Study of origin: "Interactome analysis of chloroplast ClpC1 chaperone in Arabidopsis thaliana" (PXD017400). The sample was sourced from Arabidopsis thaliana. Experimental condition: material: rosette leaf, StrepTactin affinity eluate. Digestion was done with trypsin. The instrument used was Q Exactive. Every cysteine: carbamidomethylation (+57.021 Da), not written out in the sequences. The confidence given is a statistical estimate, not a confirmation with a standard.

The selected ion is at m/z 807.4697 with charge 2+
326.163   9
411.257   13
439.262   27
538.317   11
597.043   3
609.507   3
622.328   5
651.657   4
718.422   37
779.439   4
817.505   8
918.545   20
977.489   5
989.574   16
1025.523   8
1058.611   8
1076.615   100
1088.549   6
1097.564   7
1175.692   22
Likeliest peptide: (pyro)-QTILVSATVPFSVIR
Reliability: probable
Also possible: n/a
Modified residues: cyclisation to pyroglutamate on the N-terminus | Chemical formula: C75H124N18O21 | Calculated mass: 1612.9188 Da | Error: +3.7 ppm | Matched intensity: 80% | Cleavages seen: 6 of 14 | Measured neutral mass: 1612.925 Da
Peak labels: 439.26 (b4) | 538.32 (b5) | 718.42 (y6) | 779.44 (b8-H2O) | 817.51 (y7) | 918.55 (y8) | 989.57 (y9) | 1058.61 (y10-H2O) | 1076.62 (y10) | 1175.69 (y11)